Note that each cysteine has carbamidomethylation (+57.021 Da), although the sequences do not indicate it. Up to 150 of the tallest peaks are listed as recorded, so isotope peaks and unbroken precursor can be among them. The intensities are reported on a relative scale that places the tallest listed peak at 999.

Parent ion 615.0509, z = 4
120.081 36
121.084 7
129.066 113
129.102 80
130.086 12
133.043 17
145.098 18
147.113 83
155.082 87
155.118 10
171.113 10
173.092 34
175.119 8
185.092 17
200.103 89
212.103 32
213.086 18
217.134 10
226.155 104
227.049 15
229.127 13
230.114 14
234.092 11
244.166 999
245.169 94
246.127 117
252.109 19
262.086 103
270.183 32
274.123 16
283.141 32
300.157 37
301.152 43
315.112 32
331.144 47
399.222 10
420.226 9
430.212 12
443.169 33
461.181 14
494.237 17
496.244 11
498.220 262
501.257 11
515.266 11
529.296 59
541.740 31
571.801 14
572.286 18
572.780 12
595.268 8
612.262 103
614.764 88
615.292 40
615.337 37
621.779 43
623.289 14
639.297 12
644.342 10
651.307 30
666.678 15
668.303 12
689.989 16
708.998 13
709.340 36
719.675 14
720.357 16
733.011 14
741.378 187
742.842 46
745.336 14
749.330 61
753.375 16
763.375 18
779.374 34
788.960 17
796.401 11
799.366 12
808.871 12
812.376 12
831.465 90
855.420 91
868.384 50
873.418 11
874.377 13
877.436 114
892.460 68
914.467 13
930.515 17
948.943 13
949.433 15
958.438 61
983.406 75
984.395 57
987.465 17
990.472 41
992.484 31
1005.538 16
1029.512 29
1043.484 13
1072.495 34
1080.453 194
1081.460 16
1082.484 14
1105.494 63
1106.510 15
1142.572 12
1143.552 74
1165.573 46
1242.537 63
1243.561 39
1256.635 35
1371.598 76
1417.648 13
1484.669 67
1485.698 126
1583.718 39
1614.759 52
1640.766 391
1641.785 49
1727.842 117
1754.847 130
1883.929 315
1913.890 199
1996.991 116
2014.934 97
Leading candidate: AGATCIGVIEHDGAIHNPDGIDPK - 0.99
Molecular formula: C104H165N31O36S | Calculated mass: 2456.1754 Da | Error: -0.4 ppm | Intensity explained: 46% | Cleavages seen: 14 of 23 | Taxon: Trichoplusia ni | Precursor neutral mass: 2456.174 Da
Assigned peaks: 244.166 -> y2; 1883.929 -> y18; 498.220 -> int(PDGID); 741.378 -> y7; 1485.698 -> y14; 1727.842 -> y16; 1996.991 -> y19; 129.066 -> b2; 226.155 -> y2-H2O; 245.169 -> y2 isotope; 855.420 -> y8; 200.103 -> b3; 147.113 -> y1; 129.102 -> y1-H2O; 529.296 -> y5; 1614.759 -> y15; 331.144 -> int(CIG); 301.152 -> b4; 443.169 -> b5-H2O; 283.141 -> b4-H2O; 212.103 -> int(GAT-H2O); 270.183 -> int(IGV); 992.484 -> y9; 133.043 -> imm C(cam); 753.375 -> y21+++; 461.181 -> b5; 719.675 -> y20+++; 230.114 -> int(GAT); 430.212 -> int(CIGV); 799.366 -> y15-NH3++; 130.086 -> y1-NH3; 399.222 -> int(GVIE); 595.268 -> int(PDGIDP)

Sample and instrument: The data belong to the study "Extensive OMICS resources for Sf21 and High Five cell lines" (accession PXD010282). Organisms in this study: Spodoptera frugiperda and Trichoplusia ni. The sample: strain: High Five; material: cells; extract: tryptic peptides, high pH reversed-phase prefractionated; method: MaxQuant Andromeda peak list, HCD FTMS. Proteolysis: trypsin. Processing: isotope clusters collapsed and converted to charge 1; other peaks left as measured.